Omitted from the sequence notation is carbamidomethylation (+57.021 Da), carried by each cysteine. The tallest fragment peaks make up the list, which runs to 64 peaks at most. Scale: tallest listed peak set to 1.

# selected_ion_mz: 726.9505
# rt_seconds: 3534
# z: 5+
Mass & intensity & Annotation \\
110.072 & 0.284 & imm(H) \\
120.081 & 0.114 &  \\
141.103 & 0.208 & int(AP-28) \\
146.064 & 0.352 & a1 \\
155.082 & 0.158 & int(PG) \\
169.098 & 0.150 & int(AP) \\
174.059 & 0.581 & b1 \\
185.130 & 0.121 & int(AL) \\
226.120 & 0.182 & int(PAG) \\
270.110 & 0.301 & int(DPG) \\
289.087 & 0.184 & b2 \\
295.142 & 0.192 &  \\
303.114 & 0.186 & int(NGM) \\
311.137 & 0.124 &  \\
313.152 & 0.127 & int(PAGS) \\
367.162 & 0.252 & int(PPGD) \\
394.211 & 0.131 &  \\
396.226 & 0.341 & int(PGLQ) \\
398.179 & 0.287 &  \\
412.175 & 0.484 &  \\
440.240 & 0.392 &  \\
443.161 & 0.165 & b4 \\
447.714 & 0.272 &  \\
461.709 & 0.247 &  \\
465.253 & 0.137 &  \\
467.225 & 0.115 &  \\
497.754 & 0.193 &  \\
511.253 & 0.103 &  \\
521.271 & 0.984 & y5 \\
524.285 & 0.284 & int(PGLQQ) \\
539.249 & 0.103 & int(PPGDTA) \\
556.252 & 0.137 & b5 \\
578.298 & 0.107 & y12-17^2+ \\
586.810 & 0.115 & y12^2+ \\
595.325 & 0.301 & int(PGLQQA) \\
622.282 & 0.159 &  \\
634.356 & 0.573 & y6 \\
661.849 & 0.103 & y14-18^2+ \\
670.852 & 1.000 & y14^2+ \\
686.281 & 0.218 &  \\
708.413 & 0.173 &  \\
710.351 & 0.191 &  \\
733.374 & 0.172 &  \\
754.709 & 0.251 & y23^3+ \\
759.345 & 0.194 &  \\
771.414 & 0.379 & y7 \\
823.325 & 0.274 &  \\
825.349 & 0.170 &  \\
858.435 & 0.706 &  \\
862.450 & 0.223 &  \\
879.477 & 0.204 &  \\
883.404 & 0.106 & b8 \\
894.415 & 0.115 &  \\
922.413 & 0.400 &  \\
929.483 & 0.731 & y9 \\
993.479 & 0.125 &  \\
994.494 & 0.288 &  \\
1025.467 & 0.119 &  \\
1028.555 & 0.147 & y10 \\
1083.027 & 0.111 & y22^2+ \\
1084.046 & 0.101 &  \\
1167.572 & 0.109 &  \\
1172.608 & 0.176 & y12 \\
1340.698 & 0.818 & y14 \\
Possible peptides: {"(+42.01)-MDPGLQQALNGMAPPGDTAM(+15.99)HVPAGSVASHLGTTSR": 0.85, "none of these": 0.15}
Precursor error: +3.8 ppm | Intensity explained: 60% | Cleavages seen: 14 of 35 | From protein: Tumor necrosis factor ligand superfamily member 8 (TNFSF8, P32971) | Protein positions: 1-36 | Measured neutral mass: 3629.716 Da | Residues whose order the peaks leave open: P3-G4, Q6-A8, L9-A13, P15-V22, P23-A24, G25-S26, A28-S29, G32-R36

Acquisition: The sample originates from Homo sapiens. Protein cleavage by trypsin. Fragmented using HCD.